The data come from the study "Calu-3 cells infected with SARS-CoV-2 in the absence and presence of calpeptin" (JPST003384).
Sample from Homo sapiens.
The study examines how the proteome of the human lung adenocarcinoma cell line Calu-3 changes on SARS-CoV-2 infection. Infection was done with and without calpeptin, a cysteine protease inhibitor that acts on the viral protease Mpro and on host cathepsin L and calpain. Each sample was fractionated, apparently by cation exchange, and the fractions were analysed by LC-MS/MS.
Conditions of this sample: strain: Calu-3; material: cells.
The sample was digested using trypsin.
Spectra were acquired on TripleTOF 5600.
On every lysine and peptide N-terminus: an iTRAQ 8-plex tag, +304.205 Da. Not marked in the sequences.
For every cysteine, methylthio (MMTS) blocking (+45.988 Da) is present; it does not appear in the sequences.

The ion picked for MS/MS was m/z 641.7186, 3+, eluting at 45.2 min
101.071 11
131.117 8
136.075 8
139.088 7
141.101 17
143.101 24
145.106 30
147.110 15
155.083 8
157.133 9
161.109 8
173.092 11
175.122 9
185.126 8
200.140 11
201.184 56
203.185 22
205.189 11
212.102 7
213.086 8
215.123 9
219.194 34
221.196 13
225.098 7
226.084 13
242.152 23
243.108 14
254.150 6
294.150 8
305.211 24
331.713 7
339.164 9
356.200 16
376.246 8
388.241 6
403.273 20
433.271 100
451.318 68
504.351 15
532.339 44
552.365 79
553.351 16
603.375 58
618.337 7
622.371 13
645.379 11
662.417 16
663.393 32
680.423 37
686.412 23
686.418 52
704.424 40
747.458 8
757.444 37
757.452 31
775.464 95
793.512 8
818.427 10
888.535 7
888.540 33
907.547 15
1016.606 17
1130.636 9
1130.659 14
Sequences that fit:
* QVATALQNLQTK	almost certain
Monoisotopic mass: 1922.1410 Da
Explained intensity: 57%
Backbone bonds with an ion: 11 of 11
Protein: Vinculin (VCL, P18206)
Measured neutral mass: 1922.134 Da
Residues whose order the peaks leave open: none
Peak identities: b1 = 433.271, b5 = 775.464, y2 = 552.365, y1 = 451.318, b3 = 603.375, b2 = 532.339, b4 = 704.424, y3 = 680.423, b6 = 888.540, y3-NH3 = 663.393, b5-H2O = 757.452, cleaved tag = 305.211, b4-H2O = 686.412, b7 = 1016.606, y3-H2O = 662.417, y5 = 907.547, a2 = 504.351, internal QN = 243.108, internal AT = 173.092, Imm-Q = 101.071, b8 = 1130.636, y4 = 793.512, internal AT-H2O = 155.083, y3-H2O++ = 331.713